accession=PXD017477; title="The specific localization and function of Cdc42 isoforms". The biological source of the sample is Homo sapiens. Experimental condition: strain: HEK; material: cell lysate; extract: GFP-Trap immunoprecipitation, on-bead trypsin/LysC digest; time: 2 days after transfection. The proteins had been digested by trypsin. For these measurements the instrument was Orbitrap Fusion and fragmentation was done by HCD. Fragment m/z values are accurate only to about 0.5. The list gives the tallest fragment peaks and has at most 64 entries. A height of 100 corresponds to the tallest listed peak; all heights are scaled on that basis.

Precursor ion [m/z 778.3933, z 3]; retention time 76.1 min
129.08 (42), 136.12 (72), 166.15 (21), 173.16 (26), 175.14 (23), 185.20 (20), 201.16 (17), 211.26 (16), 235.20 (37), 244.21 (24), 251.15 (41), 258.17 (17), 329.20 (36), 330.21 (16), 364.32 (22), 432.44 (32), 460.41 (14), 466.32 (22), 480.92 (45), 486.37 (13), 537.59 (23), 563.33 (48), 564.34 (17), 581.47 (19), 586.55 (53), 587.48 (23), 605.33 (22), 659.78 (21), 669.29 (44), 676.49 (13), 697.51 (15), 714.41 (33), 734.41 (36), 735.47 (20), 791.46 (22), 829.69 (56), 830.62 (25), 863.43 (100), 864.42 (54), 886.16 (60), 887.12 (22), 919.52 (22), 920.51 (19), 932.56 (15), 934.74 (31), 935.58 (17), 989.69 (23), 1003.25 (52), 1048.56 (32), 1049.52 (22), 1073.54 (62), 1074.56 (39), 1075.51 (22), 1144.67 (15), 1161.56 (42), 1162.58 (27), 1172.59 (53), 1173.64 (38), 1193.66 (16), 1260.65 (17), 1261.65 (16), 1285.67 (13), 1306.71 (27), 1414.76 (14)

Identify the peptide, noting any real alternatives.
RYGPMEEPLVIEKDLPHYF [0.99]

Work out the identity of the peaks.
129.08 → a1
136.12 → immonium Y
166.15 → y1
329.20 → y2
432.44 → b7++
460.41 → y7++
466.32 → y3
480.92 → b8++
537.59 → b9++
563.33 → y4
564.34 → y4 M+1
581.47 → y9++
605.33 → b5
669.29 → b17+++
676.49 → y5
734.41 → b6
735.47 → b6 M+1
791.46 → y6
829.69 → b14++
863.43 → b7
864.42 → b7 M+1
886.16 → b15++
919.52 → y7
934.74 → b16++
1003.25 → b17++
1048.56 → y8
1049.52 → y8 M+1
1073.54 → b9
1074.56 → b9 M+1
1161.56 → y9
1162.58 → y9 M+1
1172.59 → b10
1173.64 → b10 M+1
1260.65 → y10
1261.65 → y10 M+1
1285.67 → b11
1414.76 → b12

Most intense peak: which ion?
m/z 863.43: b7, the first 7 residues (RYGPMEE), charge 1+.

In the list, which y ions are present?
y1, y2, y3, y4, y5, y6, y7, y8, y9 and y10.

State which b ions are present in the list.
b5, b6, b7, b8, b9, b10, b11, b12, b14, b15, b16 and b17.